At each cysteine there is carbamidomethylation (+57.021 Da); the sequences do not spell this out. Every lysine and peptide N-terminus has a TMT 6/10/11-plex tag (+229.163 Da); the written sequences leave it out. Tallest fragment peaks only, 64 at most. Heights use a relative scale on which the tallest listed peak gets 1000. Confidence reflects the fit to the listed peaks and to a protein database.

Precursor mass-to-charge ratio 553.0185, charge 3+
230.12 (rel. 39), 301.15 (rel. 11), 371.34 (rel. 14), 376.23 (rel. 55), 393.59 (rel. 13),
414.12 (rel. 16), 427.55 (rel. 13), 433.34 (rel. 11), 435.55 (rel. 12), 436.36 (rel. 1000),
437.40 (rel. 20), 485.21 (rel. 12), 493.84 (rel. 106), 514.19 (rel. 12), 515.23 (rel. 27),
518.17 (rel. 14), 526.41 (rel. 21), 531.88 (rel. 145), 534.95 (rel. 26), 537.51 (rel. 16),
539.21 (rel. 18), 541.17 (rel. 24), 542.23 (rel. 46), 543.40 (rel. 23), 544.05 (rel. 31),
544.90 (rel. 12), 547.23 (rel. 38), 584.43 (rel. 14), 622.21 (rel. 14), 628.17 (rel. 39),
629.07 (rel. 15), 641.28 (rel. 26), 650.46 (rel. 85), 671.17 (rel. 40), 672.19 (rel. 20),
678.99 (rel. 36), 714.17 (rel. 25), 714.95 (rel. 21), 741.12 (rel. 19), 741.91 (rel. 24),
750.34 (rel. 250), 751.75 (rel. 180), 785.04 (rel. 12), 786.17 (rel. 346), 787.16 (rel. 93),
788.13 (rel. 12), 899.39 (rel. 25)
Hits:
1. ALQEDILLRK, probability 99%
Mods: only the fixed ones; Elemental formula: C69[13C]8H135N17[15N]2O20; Monoisotopic mass: 1656.0340 Da; Intensity explained: 59%; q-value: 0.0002; Protein: Dystonin (Dst, Q91ZU6); Position in protein: 5477-5486; Taxon: Mus musculus; Observed mass: 1656.034 Da; Order not fixed by the main ion series: L2-Q3, L7-R9
Interpreted peaks:
230.12 (rel. 39) unassigned, 301.15 (rel. 11) unassigned, 371.34 (rel. 14) unassigned, 376.23 (rel. 55) y1, 393.59 (rel. 13) unassigned,
414.12 (rel. 16) unassigned, 427.55 (rel. 13) unassigned, 433.34 (rel. 11) unassigned, 435.55 (rel. 12) unassigned, 436.36 (rel. 1000) y5 2+,
437.40 (rel. 20) unassigned, 485.21 (rel. 12) unassigned, 493.84 (rel. 106) y6 2+, 514.19 (rel. 12) unassigned, 515.23 (rel. 27) y2-NH3,
518.17 (rel. 14) unassigned, 526.41 (rel. 21) unassigned, 531.88 (rel. 145) unassigned, 534.95 (rel. 26) unassigned, 537.51 (rel. 16) unassigned,
539.21 (rel. 18) unassigned, 541.17 (rel. 24) unassigned, 542.23 (rel. 46) b3, 543.40 (rel. 23) unassigned, 544.05 (rel. 31) unassigned,
544.90 (rel. 12) unassigned, 547.23 (rel. 38) unassigned, 584.43 (rel. 14) unassigned, 622.21 (rel. 14) unassigned, 628.17 (rel. 39) unassigned,
629.07 (rel. 15) unassigned, 641.28 (rel. 26) b9 2+, 650.46 (rel. 85) unassigned, 671.17 (rel. 40) b4, 672.19 (rel. 20) b4 isotope,
678.99 (rel. 36) y9 2+, 714.17 (rel. 25) unassigned, 714.95 (rel. 21) unassigned, 741.12 (rel. 19) unassigned, 741.91 (rel. 24) unassigned,
750.34 (rel. 250) unassigned, 751.75 (rel. 180) unassigned, 785.04 (rel. 12) unassigned, 786.17 (rel. 346) b5, 787.16 (rel. 93) b5 isotope,
788.13 (rel. 12) unassigned, 899.39 (rel. 25) b6

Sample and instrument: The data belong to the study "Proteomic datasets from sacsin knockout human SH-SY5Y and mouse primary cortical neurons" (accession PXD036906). Sampled organism(s): Mus musculus. Digestion: trypsin. The fragmentation method was CID. Fragment tolerance: 0.5 m/z.